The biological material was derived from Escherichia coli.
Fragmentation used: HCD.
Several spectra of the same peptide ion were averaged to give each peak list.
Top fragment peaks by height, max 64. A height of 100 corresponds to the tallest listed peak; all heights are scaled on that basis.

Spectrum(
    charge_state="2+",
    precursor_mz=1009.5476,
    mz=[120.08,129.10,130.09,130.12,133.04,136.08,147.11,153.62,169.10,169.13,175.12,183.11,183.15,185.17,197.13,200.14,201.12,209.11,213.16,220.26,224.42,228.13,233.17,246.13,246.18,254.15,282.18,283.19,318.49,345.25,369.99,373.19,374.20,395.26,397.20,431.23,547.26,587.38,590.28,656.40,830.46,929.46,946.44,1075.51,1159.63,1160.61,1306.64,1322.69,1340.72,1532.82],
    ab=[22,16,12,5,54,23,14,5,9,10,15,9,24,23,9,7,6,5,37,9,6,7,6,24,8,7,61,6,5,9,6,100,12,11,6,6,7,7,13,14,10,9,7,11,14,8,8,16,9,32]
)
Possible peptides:
1) VLC[+57.0215]LPIYTDLNEEIVVK (99%)
Calculated monoisotopic mass: 2017.0806 Da
Cleavages seen: 10 of 16
Explained peaks: 129.10 y1-H2O, 130.09 y1-NH3, 133.04 immonium C(cam), 136.08 immonium Y, 147.11 y1, 185.17 a2, 200.14 internal LN-CO, 213.16 b2, 228.13 internal LN, 246.18 y2, 345.25 y3, 373.19 b3, 587.38 y5, 590.28 internal PIYTD, 830.46 y7, 1159.63 y10, 1160.61 y10 isotope, 1322.69 y11, 1532.82 y13